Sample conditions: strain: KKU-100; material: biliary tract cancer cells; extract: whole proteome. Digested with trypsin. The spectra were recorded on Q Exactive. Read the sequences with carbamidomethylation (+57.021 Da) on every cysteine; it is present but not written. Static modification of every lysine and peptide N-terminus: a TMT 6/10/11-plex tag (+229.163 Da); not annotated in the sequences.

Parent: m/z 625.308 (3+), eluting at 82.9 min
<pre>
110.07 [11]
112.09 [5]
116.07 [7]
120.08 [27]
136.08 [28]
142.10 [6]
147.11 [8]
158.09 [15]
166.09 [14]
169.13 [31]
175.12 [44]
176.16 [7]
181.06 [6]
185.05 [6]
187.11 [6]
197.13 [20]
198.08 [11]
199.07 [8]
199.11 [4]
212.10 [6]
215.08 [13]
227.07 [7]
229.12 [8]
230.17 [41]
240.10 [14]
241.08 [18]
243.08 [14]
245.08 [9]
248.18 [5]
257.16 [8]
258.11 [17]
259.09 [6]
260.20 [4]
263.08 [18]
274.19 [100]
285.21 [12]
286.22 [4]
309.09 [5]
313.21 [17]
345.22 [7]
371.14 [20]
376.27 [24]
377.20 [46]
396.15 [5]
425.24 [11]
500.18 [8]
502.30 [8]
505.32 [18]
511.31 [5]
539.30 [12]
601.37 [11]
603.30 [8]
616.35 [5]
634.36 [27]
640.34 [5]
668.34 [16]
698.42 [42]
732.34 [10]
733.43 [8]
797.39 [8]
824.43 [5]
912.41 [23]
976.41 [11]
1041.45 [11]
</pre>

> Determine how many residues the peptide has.
Peptide length = 14 residues.

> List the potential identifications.
M(ox)PEEEDEAPVLDVR (high)

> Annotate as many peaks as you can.
175.12,y1+
274.19,y2+
502.30,y4+
601.37,y5+
698.42,y6+
377.20,b1+
603.30,b3+
732.34,b4+
976.41,b6+
158.09,y1-NH3+
257.16,y2-NH3+
539.30,b3-CH4SO+
668.34,b4-CH4SO+
797.39,b5-CH4SO+
912.41,b6-CH4SO+
1041.45,b7-CH4SO+
425.24,internal PVLD
112.09,Imm-R-NH3
230.17,tag ion

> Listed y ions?
y1, y2, y4, y5 and y6.

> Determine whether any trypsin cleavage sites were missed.
No.